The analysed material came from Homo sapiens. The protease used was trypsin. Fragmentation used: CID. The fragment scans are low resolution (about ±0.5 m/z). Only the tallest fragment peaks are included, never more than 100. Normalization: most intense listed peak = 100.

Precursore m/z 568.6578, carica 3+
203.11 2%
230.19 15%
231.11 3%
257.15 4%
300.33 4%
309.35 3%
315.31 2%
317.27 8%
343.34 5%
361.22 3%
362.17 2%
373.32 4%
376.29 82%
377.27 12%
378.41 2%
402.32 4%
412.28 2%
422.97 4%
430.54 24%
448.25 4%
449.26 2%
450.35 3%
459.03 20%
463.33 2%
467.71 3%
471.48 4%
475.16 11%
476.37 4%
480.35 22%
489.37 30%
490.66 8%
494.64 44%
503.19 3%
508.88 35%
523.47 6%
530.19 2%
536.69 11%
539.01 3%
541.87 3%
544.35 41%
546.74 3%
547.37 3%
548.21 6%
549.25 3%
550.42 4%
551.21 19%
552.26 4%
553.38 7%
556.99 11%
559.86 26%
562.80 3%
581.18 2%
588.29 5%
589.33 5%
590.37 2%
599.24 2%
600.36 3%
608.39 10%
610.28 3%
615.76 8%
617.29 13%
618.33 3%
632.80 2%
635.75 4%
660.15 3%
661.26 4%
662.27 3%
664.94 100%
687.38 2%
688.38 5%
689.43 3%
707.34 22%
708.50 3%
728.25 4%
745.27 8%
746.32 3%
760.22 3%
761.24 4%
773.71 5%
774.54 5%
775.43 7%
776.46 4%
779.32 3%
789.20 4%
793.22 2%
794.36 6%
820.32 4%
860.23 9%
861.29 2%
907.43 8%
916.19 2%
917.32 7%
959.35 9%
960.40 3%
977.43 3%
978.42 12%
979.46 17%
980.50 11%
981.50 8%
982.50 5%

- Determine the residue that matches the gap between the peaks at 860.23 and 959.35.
  The residue matching the gap of 99.12 is valine (V), residue mass 99.07.

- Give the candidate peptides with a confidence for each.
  {"[TMT6plex]-EDSVEAVGAQLK[TMT6plex]": "99%"}

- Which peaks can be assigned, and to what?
  376.29 (y1), 377.27 (y1 isotope), 430.54 (b6++), 480.35 (b7++), 489.37 (y2), 508.88 (b8++), 544.35 (b9++), 608.39 (b10++), 617.29 (y3), 618.33 (y3 isotope), 660.15 (b4), 664.94 (b11++), 688.38 (y4), 689.43 (y4 isotope), 789.20 (b5), 860.23 (b6), 861.29 (b6 isotope), 959.35 (b7), 960.40 (b7 isotope)

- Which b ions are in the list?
  b4, b5, b6, b7, b8, b9, b10 and b11.

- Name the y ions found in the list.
  y1, y2, y3 and y4.